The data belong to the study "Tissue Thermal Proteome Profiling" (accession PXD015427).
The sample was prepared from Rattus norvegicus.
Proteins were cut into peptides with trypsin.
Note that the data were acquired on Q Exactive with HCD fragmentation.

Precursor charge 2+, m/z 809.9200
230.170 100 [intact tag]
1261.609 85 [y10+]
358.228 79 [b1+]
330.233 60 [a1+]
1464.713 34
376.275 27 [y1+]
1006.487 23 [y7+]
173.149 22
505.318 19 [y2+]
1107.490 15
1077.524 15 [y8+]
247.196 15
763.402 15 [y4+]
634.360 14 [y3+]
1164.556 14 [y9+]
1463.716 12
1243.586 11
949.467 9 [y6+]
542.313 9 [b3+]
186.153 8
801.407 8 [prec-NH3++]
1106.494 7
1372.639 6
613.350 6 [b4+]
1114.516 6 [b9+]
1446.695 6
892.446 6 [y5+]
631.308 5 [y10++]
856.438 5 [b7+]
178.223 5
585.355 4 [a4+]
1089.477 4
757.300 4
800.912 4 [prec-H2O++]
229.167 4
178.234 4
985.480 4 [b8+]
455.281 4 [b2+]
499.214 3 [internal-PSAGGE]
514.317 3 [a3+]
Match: [+229.1629]-QPSAGGEEEEK[+229.1629]
Estimated confidence: near certain, 99%
Other candidates: -
Modifications: a TMT 6/10/11-plex tag on the N-terminus and a TMT 6/10/11-plex tag on K11
Elemental formula: C62[13C]8H113N15[15N]2O26
Intensity explained: 77%
Organism: Rattus norvegicus
Measured neutral mass: 1617.825 Da